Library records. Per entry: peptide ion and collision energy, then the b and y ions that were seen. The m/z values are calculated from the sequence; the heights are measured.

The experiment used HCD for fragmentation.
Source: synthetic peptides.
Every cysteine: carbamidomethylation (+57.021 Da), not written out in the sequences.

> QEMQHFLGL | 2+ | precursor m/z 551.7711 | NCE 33
132.102, 100 [y1]
189.123, 75 [y2]
258.108, 16 [b2]
302.207, 7 [y3]
327.637, 8 [b5^2]
389.149, 11 [b3]
401.171, 7 [b6^2]
586.335, 21 [y5]
654.266, 21 [b5]
801.335, 9 [b6]
845.434, 18 [y7]

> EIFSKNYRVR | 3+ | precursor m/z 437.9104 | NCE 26
175.119, 3 [y1]
215.648, 1 [y3^2]
243.134, 8 [b2]
274.187, 1 [y2]
297.180, 1 [y4^2]
354.201, 7 [y5^2]
390.202, 1 [b3]
418.248, 13 [y6^2]
430.288, 1 [y3]
461.764, 52 [y7^2]
519.772, 1 [b8^2]
535.299, 100 [y8^2]
569.306, 1 [b9^2]
591.841, 4 [y9^2]
593.352, 1 [y4]
707.395, 1 [y5]
719.372, 1 [b6]

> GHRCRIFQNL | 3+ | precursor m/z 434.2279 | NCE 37
132.102, 53 [y1]
195.088, 45 [b2]
334.164, 100 [b5^2]
351.189, 8 [b3]
390.706, 29 [b6^2]
464.240, 66 [b7^2]
528.269, 48 [b8^2]
585.291, 26 [b9^2]

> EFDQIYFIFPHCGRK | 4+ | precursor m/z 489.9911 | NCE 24
147.113, 3 [y1]
277.118, 3 [b2]
329.166, 8 [y5^2]
377.693, 32 [y6^2]
387.871, 4 [y9^3]
392.145, 1 [b3]
442.225, 7 [y10^3]
451.227, 31 [y7^2]
507.769, 40 [y8^2]
520.204, 15 [b4]
581.303, 100 [y9^2]
633.288, 18 [b5]
662.835, 51 [y10^2]
719.377, 4 [y11^2]
754.378, 23 [y6]
796.351, 3 [b6]
901.446, 7 [y7]

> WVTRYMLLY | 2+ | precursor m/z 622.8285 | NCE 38
182.081, 58 [y1]
272.156, 2 [b4^2]
286.155, 6 [b2]
295.165, 17 [y2]
353.687, 4 [b5^2]
387.203, 1 [b3]
543.304, 21 [b4]
706.367, 18 [b5]
837.408, 74 [b6]
858.454, 4 [y6]
950.492, 100 [b7]
959.502, 42 [y7]
1058.570, 19 [y8]
1063.576, 17 [b8]

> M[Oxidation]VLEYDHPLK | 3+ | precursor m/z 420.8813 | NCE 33
147.113, 100 [y1]
247.111, 18 [b2]
247.658, 8 [y4^2]
260.197, 79 [y2]
357.250, 80 [y3]
360.195, 5 [b3]
386.703, 13 [y6^2]
451.224, 6 [y7^2]
494.309, 25 [y4]
609.336, 13 [y5]
767.328, 10 [b6]
772.399, 29 [y6]
901.441, 26 [y7]

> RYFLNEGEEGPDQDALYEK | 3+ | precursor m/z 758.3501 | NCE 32
147.113, 100 [y1]
276.155, 65 [y2]
320.172, 20 [b2]
439.219, 68 [y3]
467.240, 47 [b3]
539.756, 55 [y9^2]
552.303, 45 [y4]
568.267, 30 [y10^2]
580.324, 52 [b4]
623.340, 48 [y5]
694.367, 94 [b5]
738.367, 54 [y6]
823.410, 57 [b6]
866.425, 34 [y7]
880.431, 90 [b7]
1009.474, 99 [b8]
1078.505, 69 [y9]
1135.527, 75 [y10]
1138.516, 54 [b9]
1195.538, 60 [b10]